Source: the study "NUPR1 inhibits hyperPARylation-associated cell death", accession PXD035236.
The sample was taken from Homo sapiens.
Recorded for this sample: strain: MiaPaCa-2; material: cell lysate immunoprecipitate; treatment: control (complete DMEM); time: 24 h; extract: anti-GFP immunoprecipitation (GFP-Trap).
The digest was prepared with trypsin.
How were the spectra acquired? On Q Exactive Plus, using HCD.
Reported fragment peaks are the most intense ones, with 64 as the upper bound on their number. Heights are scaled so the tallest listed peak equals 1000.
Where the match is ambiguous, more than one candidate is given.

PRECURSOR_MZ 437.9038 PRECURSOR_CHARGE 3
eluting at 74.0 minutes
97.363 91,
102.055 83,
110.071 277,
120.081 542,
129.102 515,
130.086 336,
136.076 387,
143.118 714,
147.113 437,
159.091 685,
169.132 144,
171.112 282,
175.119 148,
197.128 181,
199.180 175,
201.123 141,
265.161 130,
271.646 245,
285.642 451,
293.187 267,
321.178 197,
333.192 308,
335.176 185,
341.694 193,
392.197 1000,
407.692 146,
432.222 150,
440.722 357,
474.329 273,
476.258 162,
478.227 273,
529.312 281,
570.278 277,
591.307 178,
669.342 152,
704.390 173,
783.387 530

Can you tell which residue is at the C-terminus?
K, lysine.

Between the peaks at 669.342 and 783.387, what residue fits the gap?
The gap amounts to 114.045; the matching residue is asparagine (N) at residue mass 114.043.

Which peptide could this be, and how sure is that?
HRFEVNPVWK
Estimated confidence: 99%
Close rivals: -

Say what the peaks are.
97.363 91 [?],
102.055 83 [imm(E)],
110.071 277 [imm(H)],
120.081 542 [imm(F)],
129.102 515 [y1-H2O],
130.086 336 [y1-NH3],
136.076 387 [?],
143.118 714 [?],
147.113 437 [y1],
159.091 685 [imm(W)],
169.132 144 [int PV-CO],
171.112 282 [?],
175.119 148 [?],
197.128 181 [int PV],
199.180 175 [?],
201.123 141 [?],
265.161 130 [y4^2+],
271.646 245 [?],
285.642 451 [b4^2+],
293.187 267 [?],
321.178 197 [?],
333.192 308 [y2],
335.176 185 [b5^2+],
341.694 193 [?],
392.197 1000 [b6^2+],
407.692 146 [?],
432.222 150 [p-NH3^3+],
440.722 357 [b7^2+],
474.329 273 [?],
476.258 162 [?],
478.227 273 [?],
529.312 281 [y4],
570.278 277 [b4],
591.307 178 [?],
669.342 152 [b5],
704.390 173 [?],
783.387 530 [b6]

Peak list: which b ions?
b4, b5, b6 and b7.

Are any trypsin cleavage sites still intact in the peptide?
1, after R2.

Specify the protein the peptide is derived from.
CTP synthase 1 (CTPS1, P17812), residues 480 to 489.

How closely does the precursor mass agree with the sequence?
m/z calculated: 437.9034. Resulting error: +0.9 ppm.